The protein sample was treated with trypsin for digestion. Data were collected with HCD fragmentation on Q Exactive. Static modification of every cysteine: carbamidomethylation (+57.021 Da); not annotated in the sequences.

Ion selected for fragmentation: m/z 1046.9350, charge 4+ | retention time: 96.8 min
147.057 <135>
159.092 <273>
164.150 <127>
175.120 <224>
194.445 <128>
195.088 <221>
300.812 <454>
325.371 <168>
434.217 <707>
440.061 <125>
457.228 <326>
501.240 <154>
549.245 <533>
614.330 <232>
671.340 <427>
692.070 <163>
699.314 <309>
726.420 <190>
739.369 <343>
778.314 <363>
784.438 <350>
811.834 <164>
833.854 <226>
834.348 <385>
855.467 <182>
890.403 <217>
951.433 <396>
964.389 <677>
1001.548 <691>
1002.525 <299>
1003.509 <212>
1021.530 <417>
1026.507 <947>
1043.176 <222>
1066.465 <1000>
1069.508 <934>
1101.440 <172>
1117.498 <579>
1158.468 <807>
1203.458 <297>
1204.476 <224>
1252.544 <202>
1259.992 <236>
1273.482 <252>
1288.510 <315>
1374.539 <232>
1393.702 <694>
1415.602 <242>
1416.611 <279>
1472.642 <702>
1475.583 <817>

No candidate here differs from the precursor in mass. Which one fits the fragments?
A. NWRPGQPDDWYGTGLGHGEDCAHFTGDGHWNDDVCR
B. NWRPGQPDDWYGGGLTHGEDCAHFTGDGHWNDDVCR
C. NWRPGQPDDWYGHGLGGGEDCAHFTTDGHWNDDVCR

C, which is NWRPGQPDDWYGHGLGGGEDCAHFTTDGHWNDDVCR. b and y ions that find a matching peak: 15 for A, 15 for B and 23 for C.

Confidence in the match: very strong
Peak annotations:
ion	m/z
immonium W	159.09
y(1)	175.12
int(GH)	195.09
y(3)	434.22
b(3)	457.23
y(4)	549.25
b(11)-H2O^2	699.31
b(6)	739.37
y(6)	778.31
y(13)^2	811.83
b(14)^2	833.85
b(14)^2 13C	834.35
b(15)^2	890.40
b(8)	951.43
y(7)	964.39
b(9)	1066.47
y(8)	1101.44
y(9)	1158.47
y(21)^2	1203.46
b(22)-H2O^2	1204.48
b(10)	1252.54
y(22)^2	1259.99
y(10)	1273.48
y(23)^2	1288.51
y(11)	1374.54
b(11)	1415.60
b(11) 13C	1416.61
b(12)	1472.64
y(12)	1475.58